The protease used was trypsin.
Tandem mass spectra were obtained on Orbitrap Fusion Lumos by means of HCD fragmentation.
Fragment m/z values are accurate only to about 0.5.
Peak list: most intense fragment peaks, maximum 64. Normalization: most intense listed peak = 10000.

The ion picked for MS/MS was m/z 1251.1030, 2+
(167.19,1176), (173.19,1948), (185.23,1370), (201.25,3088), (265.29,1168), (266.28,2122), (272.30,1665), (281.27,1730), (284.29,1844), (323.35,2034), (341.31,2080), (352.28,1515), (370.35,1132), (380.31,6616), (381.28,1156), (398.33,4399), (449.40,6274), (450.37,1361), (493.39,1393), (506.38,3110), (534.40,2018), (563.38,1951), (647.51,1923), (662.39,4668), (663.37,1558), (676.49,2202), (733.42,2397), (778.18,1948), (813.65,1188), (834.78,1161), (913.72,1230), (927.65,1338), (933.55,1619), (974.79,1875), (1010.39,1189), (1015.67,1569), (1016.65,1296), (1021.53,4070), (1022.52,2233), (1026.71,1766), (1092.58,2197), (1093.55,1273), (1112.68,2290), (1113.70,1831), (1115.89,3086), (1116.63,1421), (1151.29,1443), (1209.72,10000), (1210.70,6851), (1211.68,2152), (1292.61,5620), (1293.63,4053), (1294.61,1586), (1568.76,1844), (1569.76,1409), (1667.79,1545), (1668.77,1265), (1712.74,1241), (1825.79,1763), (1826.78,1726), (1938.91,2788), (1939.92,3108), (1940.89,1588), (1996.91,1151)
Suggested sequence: TVAPSTC(+58.01)SKPTC(+58.01)PPPELLGGPSVF, probability 99%
Formula: C110H173N25O37S2
Calculated monoisotopic mass: 2500.1866 Da
Share of listed intensity explained: 52%
Bond coverage: 13 of 23
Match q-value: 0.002
Neutral mass: 2500.191 Da
Specificity: one end was not made by the enzyme
Residues the ladder does not order: T1-V2, P4-K9, P10-C12, P15-E16, V23-F24
Peak assignments:
mz,ion
265.29,y2 +VF
352.28,y3 +S
449.40,y4 +P
506.38,y5 +G
563.38,y6 +G
676.49,y7 +L
1015.67,y10 +PEL
1112.68,y11 +P
1209.72,y12 +P
1568.76,y15 +PTC(+58.01)
1115.89,y21 2+
1151.29,y22 2+ +A
201.25,b2 +TV
272.30,b3 +A
933.55,b9
1292.61,b12 +PTC(+58.01)
1712.74,b16
1825.79,b17 +L
913.72,b17 2+
1938.91,b18 +L
173.19,a2
341.31,a4
450.37,y4 isotope
1210.70,y12 isotope
1293.63,b12 isotope
1569.76,y15 isotope
1826.78,b17 isotope
1939.92,b18 isotope